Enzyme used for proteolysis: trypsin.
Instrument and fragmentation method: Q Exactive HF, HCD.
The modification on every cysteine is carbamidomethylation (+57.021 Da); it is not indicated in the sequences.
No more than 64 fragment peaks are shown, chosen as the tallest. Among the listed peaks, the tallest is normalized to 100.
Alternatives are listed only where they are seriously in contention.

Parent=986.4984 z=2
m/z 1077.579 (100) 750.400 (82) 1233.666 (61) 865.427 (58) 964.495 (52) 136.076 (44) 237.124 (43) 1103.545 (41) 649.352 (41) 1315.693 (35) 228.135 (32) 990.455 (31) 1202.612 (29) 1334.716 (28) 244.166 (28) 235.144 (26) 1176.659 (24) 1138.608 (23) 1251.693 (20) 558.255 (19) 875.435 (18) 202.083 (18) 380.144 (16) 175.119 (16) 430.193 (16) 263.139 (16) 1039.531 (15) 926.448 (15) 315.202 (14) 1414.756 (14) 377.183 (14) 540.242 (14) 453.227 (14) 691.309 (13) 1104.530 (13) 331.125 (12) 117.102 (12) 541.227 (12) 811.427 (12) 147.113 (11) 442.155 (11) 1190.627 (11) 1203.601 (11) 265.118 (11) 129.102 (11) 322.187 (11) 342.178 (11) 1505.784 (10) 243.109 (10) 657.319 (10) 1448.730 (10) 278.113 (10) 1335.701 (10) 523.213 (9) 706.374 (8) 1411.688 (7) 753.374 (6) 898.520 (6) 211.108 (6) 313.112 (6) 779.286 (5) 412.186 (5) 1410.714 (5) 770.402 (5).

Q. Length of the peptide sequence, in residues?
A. Number of residues: 18.

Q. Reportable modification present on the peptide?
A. Yes, the peptide carries oxidation on M14.

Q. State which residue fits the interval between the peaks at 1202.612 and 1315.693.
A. The difference is 113.081, which corresponds to leucine or isoleucine (L/I), residue mass 113.084.

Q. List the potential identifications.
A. {"VQNSEVIVLDALNM(ox)DAPK": 0.90}

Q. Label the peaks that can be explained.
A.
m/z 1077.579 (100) [n/a] 750.400 (82) [n/a] 1233.666 (61) [n/a] 865.427 (58) [n/a] 964.495 (52) [n/a] 136.076 (44) [n/a] 237.124 (43) [n/a] 1103.545 (41) [y(10)] 649.352 (41) [y(12)-H2O^2+] 1315.693 (35) [y(12)] 228.135 (32) [b(2)] 990.455 (31) [y(9)] 1202.612 (29) [y(11)] 1334.716 (28) [n/a] 244.166 (28) [y(2)] 235.144 (26) [n/a] 1176.659 (24) [n/a] 1138.608 (23) [y(11)-CH4SO] 1251.693 (20) [y(12)-CH4SO] 558.255 (19) [b(5)] 875.435 (18) [y(8)] 202.083 (18) [n/a] 380.144 (16) [n/a] 175.119 (16) [n/a] 430.193 (16) [int. NSEV] 263.139 (16) [n/a] 1039.531 (15) [n/a] 926.448 (15) [n/a] 315.202 (14) [y(3)] 1414.756 (14) [y(13)] 377.183 (14) [n/a] 540.242 (14) [b(5)-H2O] 453.227 (14) [n/a] 691.309 (13) [y(6)] 1104.530 (13) [n/a] 331.125 (12) [int. NSE] 117.102 (12) [n/a] 541.227 (12) [b(5)-NH3] 811.427 (12) [y(8)-CH4SO] 147.113 (11) [y(1)] 442.155 (11) [n/a] 1190.627 (11) [n/a] 1203.601 (11) [n/a] 265.118 (11) [n/a] 129.102 (11) [y(1)-H2O] 322.187 (11) [n/a] 342.178 (11) [b(3)] 1505.784 (10) [n/a] 243.109 (10) [n/a] 657.319 (10) [b(6)] 1448.730 (10) [n/a] 278.113 (10) [n/a] 1335.701 (10) [n/a] 523.213 (9) [n/a] 706.374 (8) [n/a] 1411.688 (7) [n/a] 753.374 (6) [b(7)-NH3] 898.520 (6) [n/a] 211.108 (6) [b(2)-NH3] 313.112 (6) [int. NSE-H2O] 779.286 (5) [n/a] 412.186 (5) [b(4)-NH3] 1410.714 (5) [n/a] 770.402 (5) [b(7)].

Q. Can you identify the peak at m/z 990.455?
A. Peak m/z 990.455 -> y(9): the last 9 residues (DALNMDAPK), charge 1+.

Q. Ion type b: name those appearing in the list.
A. b2, b3, b5, b6 and b7.

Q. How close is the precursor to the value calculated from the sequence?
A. Referenced to the computed m/z of 986.5064, the error is -8.1 ppm.